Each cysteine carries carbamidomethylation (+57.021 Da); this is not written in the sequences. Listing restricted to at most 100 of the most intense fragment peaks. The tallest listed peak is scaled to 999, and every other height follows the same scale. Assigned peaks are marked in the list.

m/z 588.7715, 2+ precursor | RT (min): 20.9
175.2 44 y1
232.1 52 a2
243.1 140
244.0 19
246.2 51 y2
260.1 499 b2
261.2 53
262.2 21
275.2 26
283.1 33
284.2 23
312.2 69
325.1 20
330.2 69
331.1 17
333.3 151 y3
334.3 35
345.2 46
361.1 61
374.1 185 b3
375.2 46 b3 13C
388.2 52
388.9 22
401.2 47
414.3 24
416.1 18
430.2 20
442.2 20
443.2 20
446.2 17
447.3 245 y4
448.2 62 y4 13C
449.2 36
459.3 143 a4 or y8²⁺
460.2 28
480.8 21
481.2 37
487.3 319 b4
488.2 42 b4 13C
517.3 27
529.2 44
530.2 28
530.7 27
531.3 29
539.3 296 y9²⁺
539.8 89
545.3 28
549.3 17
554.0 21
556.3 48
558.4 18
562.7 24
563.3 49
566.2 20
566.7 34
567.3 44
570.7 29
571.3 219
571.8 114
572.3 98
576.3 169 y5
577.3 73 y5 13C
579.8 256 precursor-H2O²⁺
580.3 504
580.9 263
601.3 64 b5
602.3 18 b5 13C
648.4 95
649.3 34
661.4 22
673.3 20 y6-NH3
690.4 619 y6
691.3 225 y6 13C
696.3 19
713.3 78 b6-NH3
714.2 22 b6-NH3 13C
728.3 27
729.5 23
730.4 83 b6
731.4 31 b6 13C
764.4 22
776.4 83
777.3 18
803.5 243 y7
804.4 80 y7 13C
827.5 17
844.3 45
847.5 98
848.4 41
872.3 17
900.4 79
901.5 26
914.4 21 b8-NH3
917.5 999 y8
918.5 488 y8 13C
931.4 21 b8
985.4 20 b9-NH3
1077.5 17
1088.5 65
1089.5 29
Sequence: VCNLNENSAR (confidence 0.99)
Calculated monoisotopic mass: 1175.5353 Da
Precursor error: -5.8 ppm
Share of listed intensity explained: 62%
From protein: Branched-chain-amino-acid transaminase (AB1Y20_004590, A0AB34IZP2)

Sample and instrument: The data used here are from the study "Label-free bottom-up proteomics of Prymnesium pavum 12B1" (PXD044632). The sample comes from Prymnesium parvum. Enzymatic digestion was performed using trypsin. Fragmentation by CID; spectra measured on Orbitrap Fusion. The fragment scans are low resolution (about ±0.5 m/z).